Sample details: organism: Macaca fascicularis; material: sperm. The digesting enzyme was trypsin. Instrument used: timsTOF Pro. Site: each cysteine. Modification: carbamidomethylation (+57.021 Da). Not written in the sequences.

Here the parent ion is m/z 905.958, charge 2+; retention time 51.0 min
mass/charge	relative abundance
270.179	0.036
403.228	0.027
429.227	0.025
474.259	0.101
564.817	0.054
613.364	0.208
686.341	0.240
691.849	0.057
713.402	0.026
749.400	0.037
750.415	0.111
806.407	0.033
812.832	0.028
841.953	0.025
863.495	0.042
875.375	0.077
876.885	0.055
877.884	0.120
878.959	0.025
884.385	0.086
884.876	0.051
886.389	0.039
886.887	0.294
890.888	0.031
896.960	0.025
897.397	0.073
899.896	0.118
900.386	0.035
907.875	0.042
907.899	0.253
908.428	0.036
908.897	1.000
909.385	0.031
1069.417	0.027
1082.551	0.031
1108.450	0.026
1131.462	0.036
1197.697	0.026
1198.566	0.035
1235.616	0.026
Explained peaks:
mz,ion
403.228,y(4)
429.227,b(4)
613.364,y(6)
691.849,y(12) 2+
750.415,y(7)
863.495,y(8)
896.960,parent-H2O 2+
1198.566,b(10)
1235.616,y(11)
Match: SLDIFDEQLHPLAQGK (very likely)
Mods: none
Elemental formula: C81H127N21O26
Calculated monoisotopic mass: 1809.9261 Da
Intensity explained: 15%
Cleavages seen: 6 of 15
Neutral mass: 1809.901 Da